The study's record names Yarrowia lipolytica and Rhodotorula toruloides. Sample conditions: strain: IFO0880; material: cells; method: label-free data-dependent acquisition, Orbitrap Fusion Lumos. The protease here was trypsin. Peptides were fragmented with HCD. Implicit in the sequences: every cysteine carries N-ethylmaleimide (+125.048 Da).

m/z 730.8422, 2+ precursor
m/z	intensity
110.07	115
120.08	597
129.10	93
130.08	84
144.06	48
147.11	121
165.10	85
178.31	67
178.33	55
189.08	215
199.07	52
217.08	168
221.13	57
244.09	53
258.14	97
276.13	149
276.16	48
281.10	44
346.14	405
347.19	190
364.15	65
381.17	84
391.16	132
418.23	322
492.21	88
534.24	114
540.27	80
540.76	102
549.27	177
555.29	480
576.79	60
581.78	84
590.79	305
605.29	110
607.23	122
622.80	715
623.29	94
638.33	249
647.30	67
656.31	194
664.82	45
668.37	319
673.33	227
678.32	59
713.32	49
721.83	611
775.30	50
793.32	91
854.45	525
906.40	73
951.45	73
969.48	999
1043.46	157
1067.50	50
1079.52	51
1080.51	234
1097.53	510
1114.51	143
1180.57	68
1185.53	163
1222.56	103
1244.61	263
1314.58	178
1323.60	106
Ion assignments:
| m/z | ion |
|---|---|
| 147.11 | y1 |
| 276.16 | y2 |
| 347.19 | y3 |
| 418.23 | y4 |
| 555.29 | y5 |
| 668.37 | y6 |
| 854.45 | y7 |
| 969.48 | y8 |
| 1097.53 | y9 |
| 549.27 | y9^2 |
| 1244.61 | y10 |
| 622.80 | y10^2 |
| 673.33 | y11^2 |
| 217.08 | b2 |
| 364.15 | b3 |
| 492.21 | b4 |
| 607.23 | b5 |
| 793.32 | b6 |
| 906.40 | b7 |
| 1043.46 | b8 |
| 1114.51 | b9 |
| 1185.53 | b10 |
| 1314.58 | b11 |
| 129.10 | y1-18 |
| 130.08 | y1-17 |
| 258.14 | y2-18 |
| 951.45 | y8-18 |
| 1079.52 | y9-18 |
| 1080.51 | y9-17 |
| 540.27 | y9-18^2 |
| 540.76 | y9-17^2 |
| 664.82 | y11-17^2 |
| 199.07 | b2-18 |
| 346.14 | b3-18 |
| 775.30 | b6-18 |
| 189.08 | a2 |
| 721.83 | parent-18^2 |
| 244.09 | int QD |
| 276.13 | int FQ |
| 391.16 | int FQD |
| 110.07 | immonium H |
| 120.08 | immonium F |
Peptide matches:
#1 DTFQDWLHAAEK (99%)
Calculated mass: 1459.6732 Da
Cleavages seen: 11 of 11
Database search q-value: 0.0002
Neutral mass: 1459.670 Da